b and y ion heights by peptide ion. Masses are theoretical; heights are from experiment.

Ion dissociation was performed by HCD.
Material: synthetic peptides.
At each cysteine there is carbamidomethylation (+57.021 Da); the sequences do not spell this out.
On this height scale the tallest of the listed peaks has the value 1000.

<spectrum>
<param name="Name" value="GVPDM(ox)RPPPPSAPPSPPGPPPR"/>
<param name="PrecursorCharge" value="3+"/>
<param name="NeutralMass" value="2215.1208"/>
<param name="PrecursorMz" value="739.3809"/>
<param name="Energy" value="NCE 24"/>
<mz_values>157.097 359.206 385.187 451.248 482.239 499.775 535.293 609.800 620.352 658.327 672.313 717.404 772.915 804.436 901.489 924.459 924.483 981.996 998.542 1030.523 1218.594 1499.731</mz_values>
<intensity_values>51 109 16 24 17 1000 38 71 27 33 50 66 34 20 163 21 21 42 186 182 152 17</intensity_values>
<ann>"b2" "y7(2+)" "b7(2+)" "y9(2+)" "b9(2+)" "y10(2+)" "y11(2+)" "b12(2+)" "y6" "b13(2+)" "b6" "y7" "y16(2+)" "y8" "y9" "b19(2+)" "y18(2+)" "y19(2+)" "y10" "y20(2+)" "b12" "b15"</ann>
</spectrum>

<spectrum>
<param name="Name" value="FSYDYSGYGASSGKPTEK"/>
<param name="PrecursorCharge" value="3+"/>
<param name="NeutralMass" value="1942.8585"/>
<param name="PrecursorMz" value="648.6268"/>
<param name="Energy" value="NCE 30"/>
<mz_values>147.113 189.105 235.108 276.155 373.706 377.203 398.171 417.222 452.740 474.256 481.251 513.198 562.783 591.293 602.351 634.810 659.372 716.341 746.404 773.855 820.315 833.436 855.386 898.902 904.473 961.495 1124.558 1181.580 1268.612 1431.675</mz_values>
<intensity_values>219 64 953 98 47 66 37 131 54 1000 254 214 238 463 76 915 278 937 333 853 45 630 788 448 233 830 164 292 258 43</intensity_values>
<ann>"y1" "y3(2+)" "b2" "y2" "y7(2+)" "y3" "b3" "y8(2+)" "y9(2+)" "y4" "y10(2+)" "b4" "y11(2+)" "y12(2+)" "y5" "y13(2+)" "y6" "y14(2+)" "y7" "y15(2+)" "b7" "y8" "y16(2+)" "y17(2+)" "y9" "y10" "y11" "y12" "y13" "y14"</ann>
</spectrum>

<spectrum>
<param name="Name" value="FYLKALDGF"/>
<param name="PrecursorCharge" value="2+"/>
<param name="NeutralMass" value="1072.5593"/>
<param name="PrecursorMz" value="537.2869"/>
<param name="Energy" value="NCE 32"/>
<mz_values>166.086 223.108 311.139 338.135 424.223 522.256 623.355 650.351 736.439 763.435 851.466 908.488 926.498</mz_values>
<intensity_values>929 397 457 97 86 68 111 497 86 1000 60 146 243</intensity_values>
<ann>"y1" "y2" "b2" "y3" "b3" "y5" "b5" "y6" "b6" "y7" "b7" "b8" "y8"</ann>
</spectrum>

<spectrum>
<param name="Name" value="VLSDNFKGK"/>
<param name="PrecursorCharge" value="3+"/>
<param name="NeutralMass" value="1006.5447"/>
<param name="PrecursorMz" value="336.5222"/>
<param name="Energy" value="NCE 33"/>
<mz_values>147.113 204.134 213.160 240.152 297.174 332.229 354.687 398.203 454.745 479.298 593.341 708.367 795.400</mz_values>
<intensity_values>172 960 133 16 102 1000 129 159 6 591 478 309 463</intensity_values>
<ann>"y1" "y2" "b2" "y4(2+)" "y5(2+)" "y3" "y6(2+)" "y7(2+)" "y8(2+)" "y4" "y5" "y6" "y7"</ann>
</spectrum>